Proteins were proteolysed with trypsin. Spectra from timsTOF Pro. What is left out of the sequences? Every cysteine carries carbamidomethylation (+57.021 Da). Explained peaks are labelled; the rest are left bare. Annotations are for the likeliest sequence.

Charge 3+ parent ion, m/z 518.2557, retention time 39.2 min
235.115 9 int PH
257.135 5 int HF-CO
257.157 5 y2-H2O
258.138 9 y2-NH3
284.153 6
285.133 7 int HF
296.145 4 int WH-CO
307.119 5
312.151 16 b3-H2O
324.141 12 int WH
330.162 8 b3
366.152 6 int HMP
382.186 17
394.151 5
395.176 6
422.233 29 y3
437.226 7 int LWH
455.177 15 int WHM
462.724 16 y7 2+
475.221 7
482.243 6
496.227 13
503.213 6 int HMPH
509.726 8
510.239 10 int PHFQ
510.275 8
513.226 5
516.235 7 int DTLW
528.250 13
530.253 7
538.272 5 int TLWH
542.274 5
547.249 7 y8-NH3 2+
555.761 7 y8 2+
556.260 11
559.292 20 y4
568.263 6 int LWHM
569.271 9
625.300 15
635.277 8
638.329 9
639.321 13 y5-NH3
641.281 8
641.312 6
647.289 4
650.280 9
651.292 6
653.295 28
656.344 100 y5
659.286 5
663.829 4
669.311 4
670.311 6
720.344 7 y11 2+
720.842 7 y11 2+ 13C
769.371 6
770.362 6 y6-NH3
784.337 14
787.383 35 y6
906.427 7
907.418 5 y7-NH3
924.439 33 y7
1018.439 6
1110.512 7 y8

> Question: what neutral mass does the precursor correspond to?
1551.745 Da; that is (m/z − 1.00728) times 3.

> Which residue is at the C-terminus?
K, that is, lysine.

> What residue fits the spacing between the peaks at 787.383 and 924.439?
The gap is 137.056, which matches histidine (H), residue mass 137.059.

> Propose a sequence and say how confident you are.
LDTLWHMPHFQK - 0.99